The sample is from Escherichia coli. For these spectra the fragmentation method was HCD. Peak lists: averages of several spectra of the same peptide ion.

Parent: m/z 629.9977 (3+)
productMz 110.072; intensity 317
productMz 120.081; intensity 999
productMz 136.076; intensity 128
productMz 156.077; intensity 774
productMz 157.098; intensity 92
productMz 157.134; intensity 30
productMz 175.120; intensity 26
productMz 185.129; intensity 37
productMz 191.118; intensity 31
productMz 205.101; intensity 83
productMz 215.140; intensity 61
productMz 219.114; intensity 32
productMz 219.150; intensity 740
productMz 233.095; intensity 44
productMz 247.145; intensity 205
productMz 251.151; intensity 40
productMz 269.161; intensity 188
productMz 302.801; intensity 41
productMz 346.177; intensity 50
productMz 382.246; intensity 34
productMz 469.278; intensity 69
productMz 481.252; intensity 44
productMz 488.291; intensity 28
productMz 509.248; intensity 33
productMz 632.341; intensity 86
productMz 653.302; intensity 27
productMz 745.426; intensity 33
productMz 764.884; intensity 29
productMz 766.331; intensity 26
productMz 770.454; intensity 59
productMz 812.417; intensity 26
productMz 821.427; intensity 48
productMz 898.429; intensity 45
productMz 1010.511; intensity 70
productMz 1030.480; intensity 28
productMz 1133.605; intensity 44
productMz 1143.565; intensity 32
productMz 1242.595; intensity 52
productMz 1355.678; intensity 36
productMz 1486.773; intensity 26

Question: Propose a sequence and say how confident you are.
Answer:
- FVLSNGHGSMLIYSLLH - firm

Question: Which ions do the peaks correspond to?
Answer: y1 (156.077), y2 (269.161), y3 (382.246), y4 (469.278), y5 (632.341), y6 (745.426), y10 (1133.605), y14^2 (764.884), y15^2 (821.427), b2 (247.145), b10 (1030.480), b11 (1143.565), y2-H2O (251.151), a2 (219.150), Imm-H (110.072), Imm-F (120.081), Imm-Y (136.076)

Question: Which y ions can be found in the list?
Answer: y1, y2, y3, y4, y5, y6, y10, y14 and y15.